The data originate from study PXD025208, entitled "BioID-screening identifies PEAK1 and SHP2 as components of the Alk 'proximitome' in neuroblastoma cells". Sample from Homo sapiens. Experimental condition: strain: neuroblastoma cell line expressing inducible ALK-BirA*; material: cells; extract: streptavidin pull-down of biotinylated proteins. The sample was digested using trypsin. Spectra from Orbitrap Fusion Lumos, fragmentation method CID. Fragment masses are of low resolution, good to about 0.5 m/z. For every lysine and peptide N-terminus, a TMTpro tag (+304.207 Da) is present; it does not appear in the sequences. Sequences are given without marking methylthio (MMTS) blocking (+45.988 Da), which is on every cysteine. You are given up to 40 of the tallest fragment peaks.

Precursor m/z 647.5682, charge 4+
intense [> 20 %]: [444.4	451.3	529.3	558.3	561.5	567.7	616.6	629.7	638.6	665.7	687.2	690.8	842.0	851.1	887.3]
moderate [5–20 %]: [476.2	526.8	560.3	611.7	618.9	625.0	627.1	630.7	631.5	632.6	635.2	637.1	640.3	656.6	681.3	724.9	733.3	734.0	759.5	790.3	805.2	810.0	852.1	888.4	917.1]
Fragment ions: 476.2 y4 | 733.3 y7 +GAE | 790.3 y8 +G | 887.3 y9 +P | 444.4 y9(2+) | 561.5 y11(2+) +PH | 640.3 y13(2+) +AS | 759.5 y15(2+) +HT | 810.0 y16(2+) +T | 917.1 y18(2+) +TL | 687.2 y20(3+) +PE | 529.3 b2 +SH | 734.0 b11(2+) | 851.1 b13(2+) +PH | 567.7 b13(3+) | 690.8 y14(2+) or b10(2+) | 888.4 y9+i
Ranked matches: {"SHPETLTHTASPHPGGAEEGDR": "99%"}
PTMs: only the fixed ones | Formula: C102[13C]7H168N32[15N]2O39 | Error: +2.1 ppm | Bonds covered: 10 of 21 | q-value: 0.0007 | Neutral mass: 2586.244 Da